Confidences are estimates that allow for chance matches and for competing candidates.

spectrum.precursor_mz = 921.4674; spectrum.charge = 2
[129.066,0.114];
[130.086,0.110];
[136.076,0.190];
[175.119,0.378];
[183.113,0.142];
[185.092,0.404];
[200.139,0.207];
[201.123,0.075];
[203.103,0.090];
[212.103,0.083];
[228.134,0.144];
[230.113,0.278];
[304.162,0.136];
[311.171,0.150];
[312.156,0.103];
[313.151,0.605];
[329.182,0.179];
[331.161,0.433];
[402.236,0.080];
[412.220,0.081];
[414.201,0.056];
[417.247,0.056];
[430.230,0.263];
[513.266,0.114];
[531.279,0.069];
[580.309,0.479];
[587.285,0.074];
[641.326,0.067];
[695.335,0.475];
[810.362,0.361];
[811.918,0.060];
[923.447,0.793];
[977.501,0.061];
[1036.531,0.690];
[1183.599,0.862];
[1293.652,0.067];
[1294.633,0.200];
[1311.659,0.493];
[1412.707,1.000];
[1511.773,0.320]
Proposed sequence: TTQVTQFILDN(deam)YIER (prob. 99%)
Monoisotopic mass: 1840.9207 Da | Precursor mass error: -0.2 ppm | Backbone bonds with an ion: 13 of 14 | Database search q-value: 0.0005 | From protein: ATP-dependent DNA/RNA helicase DHX36 (DHX36, Q9H2U1) | Position in protein: 237-251 | Organism: Homo sapiens | Order not fixed by the main ion series: none
Annotation:
- 175.12: y1
- 304.16: y2
- 417.25: y3
- 580.31: y4
- 695.34: y5
- 810.36: y6
- 923.45: y7
- 1036.53: y8
- 1183.60: y9
- 1311.66: y10
- 1412.71: y11
- 1511.77: y12
- 203.10: b2
- 331.16: b3
- 430.23: b4
- 531.28: b5
- 1293.65: y10-H2O
- 1294.63: y10-NH3
- 185.09: b2-H2O
- 313.15: b3-H2O
- 412.22: b4-H2O
- 513.27: b5-H2O
- 641.33: b6-H2O
- 402.24: a4
- 183.11: internal-VT-H2O
- 200.14: internal-QV-CO
- 201.12: internal-VT
- 212.10: internal-TQ-H2O
- 228.13: internal-QV
- 230.11: internal-TQ
- 311.17: internal-TQV-H2O
- 329.18: internal-TQV
- 136.08: Imm-Y

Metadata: The analysed material came from Homo sapiens. Proteolysis was carried out with trypsin. Fragmentation: HCD; instrument: Orbitrap Exploris 480.